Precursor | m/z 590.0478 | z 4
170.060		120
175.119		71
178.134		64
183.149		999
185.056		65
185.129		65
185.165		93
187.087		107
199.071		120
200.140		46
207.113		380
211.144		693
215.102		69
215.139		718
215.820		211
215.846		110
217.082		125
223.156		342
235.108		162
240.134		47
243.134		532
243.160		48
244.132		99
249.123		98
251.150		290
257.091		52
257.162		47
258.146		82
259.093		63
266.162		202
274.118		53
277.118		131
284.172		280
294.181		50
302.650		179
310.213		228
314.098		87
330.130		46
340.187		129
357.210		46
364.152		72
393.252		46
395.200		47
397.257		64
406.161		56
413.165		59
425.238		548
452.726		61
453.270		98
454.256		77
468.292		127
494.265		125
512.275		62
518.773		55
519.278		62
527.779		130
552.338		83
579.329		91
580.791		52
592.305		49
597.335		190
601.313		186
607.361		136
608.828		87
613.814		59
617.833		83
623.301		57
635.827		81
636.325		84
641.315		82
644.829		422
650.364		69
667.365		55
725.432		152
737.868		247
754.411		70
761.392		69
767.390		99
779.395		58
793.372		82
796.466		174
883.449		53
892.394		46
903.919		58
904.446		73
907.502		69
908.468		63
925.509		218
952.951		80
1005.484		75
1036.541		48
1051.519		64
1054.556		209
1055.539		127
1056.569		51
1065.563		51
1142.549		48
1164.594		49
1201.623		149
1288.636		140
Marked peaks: 284.172 -> y2; 397.257 -> y3; 468.292 -> y4; 597.335 -> y5; 725.432 -> y6; 796.466 -> y7; 266.162 -> y7(3+); 925.509 -> y8; 1054.556 -> y9; 527.779 -> y9(2+); 1201.623 -> y10; 601.313 -> y10(2+); 644.829 -> y11(2+); 737.868 -> y12(2+); 952.951 -> y16(2+); 243.134 -> b2; 340.187 -> b3; 453.270 -> b4; 552.338 -> b5; 667.365 -> b6; 883.449 -> b8; 579.329 -> y5-H2O; 907.502 -> y8-H2O; 454.256 -> y8-H2O(2+); 1036.541 -> y9-H2O; 518.773 -> y9-H2O(2+); 592.305 -> y10-H2O(2+); 635.827 -> y11-H2O(2+); 1051.519 -> b9-H2O; 215.139 -> a2; 183.149 -> PI-CO internal; 185.129 -> AL internal; 199.071 -> SE-H2O internal; 200.140 -> AK internal; 207.113 -> SF-CO internal; 211.144 -> PI internal; 215.102 -> VD internal; 217.082 -> SE internal; 223.156 -> LH-CO internal; 235.108 -> SF internal; 240.134 -> KE-H2O internal; 249.123 -> FE-CO internal; 251.150 -> LH internal; 258.146 -> KE internal; 259.093 -> EE internal; 274.118 -> WS internal; 277.118 -> FE internal; 310.213 -> PIV internal; 330.130 -> EEA internal; 364.152 -> SFE internal; 406.161 -> FEE internal; 425.238 -> PIVD internal; 641.315 -> PIVDSE internal; 519.278 -> y9-H2O(2+) iso1; 636.325 -> y11-H2O(2+) iso1
Leading candidate: IEPIVDSEWSFEEAKEALHK (very strong)
Elemental formula: C107H161N25O35
Mass error: +1.4 ppm
Matched intensity: 74%
From protein: Synaptic vesicle membrane protein VAT 1 (EmuJ_000935200, A0A068YH49)
Protein positions: 366-385
Order not shown by the fragments: I1-E2, S7-E8, H19-K20

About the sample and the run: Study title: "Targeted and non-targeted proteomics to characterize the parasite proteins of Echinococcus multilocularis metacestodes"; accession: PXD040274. The biological material was derived from Echinococcus multilocularis. Sample conditions: material: metacestode vesicle tissue; method: nanoLC C18, Q Exactive, data-dependent label-free. The protease here was trypsin. Which fragmentation method? HCD.